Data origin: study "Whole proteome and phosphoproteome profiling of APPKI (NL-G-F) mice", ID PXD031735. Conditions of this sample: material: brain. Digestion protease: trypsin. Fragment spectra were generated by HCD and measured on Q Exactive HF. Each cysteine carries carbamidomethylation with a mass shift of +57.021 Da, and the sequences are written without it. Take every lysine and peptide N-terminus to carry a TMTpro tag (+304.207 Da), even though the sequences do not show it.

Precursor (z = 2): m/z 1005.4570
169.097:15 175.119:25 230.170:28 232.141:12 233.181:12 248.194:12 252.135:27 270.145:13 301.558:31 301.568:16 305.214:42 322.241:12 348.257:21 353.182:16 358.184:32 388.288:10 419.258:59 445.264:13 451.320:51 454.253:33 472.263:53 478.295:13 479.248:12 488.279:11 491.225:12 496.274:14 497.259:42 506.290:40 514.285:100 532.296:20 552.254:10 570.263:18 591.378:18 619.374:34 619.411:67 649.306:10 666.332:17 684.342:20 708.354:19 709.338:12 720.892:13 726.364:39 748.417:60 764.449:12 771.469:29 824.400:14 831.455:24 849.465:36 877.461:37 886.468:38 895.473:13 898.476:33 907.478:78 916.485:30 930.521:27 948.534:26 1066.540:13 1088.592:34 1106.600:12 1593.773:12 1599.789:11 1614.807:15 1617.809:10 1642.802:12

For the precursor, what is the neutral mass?
Applying (m/z − 1.00728) × 2 yields 2008.899 Da.

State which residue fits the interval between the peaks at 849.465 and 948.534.
Difference 99.069, in line with valine (V) (residue mass 99.068).

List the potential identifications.
NSLETVGT(ph)PDS(ph)GRGR [very strong, 99%]

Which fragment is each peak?
y1	175.119
y2	232.141
intact tag	305.214
b1	419.258
y4	445.264
a2	478.295
b2-H2O	488.279
b2	506.290
y5-H3PO4	514.285
a3	591.378
b3	619.374
y7-H3PO4	726.364
b4	748.417
b5-H2O	831.455
b5	849.465
b6-H2O	930.521
b6	948.534
b8-H3PO4	1088.592

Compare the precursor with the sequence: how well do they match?
Theory gives m/z 1005.4543; the error is then +2.7 ppm.

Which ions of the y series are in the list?
y1, y2 and y4.